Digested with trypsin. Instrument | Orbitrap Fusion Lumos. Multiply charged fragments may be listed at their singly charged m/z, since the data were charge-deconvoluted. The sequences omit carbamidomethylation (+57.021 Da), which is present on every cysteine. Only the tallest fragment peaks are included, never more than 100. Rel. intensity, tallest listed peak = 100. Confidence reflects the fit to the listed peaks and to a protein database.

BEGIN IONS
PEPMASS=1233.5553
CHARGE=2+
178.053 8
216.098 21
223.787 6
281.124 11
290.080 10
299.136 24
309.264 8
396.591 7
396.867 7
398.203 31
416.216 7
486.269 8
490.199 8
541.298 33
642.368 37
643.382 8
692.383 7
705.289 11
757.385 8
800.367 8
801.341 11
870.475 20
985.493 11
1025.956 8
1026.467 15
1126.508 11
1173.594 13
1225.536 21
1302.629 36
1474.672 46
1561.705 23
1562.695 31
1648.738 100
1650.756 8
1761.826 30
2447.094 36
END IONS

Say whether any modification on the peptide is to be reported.
No, none.

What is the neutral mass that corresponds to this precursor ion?
Result 2465.096 Da; calc: (m/z − 1.00728) × 2.

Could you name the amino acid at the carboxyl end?
Lysine, K.

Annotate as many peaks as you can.
y5 486.269 | y6 +R 642.368 | y7 +D 757.385 | y8 +I 870.475 | y9 +D 985.493 | y11 +TS 1173.594 | y12 +E 1302.629 | y14 +GD 1474.672 | y15 +S 1561.705 | y16 +S 1648.738 | y17 +I 1761.826 | y19(2+) +CE 1025.956 | b2 +NT 216.098 | b4 +TV 416.216 | b6 +CE 705.289 | b3-18 299.136 | b4-18 398.203 | b7-18 800.367 | b7-17 801.341 | int CE 290.080 | int TVCE 490.199

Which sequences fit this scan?
NTTVCEISSGDETSDIDRPGGQK
Match probability: 0.99
Next best: none close

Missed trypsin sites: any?
No missed sites.

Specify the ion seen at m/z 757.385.
m/z 757.385: y7, the last 7 residues (DRPGGQK), charge 1+.